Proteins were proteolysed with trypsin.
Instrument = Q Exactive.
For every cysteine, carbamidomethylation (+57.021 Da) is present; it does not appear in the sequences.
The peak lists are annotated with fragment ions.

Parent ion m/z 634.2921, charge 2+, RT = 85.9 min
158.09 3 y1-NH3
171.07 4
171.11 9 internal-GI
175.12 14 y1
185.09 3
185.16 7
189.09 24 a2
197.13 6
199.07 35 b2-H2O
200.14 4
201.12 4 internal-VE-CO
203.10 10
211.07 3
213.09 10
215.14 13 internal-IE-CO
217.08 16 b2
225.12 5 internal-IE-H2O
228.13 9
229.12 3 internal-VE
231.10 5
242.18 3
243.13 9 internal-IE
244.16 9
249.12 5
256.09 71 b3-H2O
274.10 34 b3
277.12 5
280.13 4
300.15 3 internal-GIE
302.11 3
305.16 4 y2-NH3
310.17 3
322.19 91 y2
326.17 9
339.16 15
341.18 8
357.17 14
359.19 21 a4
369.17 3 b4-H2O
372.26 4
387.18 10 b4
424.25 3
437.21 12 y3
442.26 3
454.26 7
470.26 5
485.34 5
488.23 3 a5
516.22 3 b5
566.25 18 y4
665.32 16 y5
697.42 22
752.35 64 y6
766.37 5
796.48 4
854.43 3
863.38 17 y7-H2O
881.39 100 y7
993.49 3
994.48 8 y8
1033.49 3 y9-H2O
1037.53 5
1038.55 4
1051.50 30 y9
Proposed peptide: DTGIESVEDFR
Estimated confidence: almost certain
Chemical formula: C53H82N14O22
Error: -2.5 ppm
Backbone bonds with an ion: 9 of 10
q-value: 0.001
Observed mass: 1266.570 Da
Residues the ladder does not order: D1-T2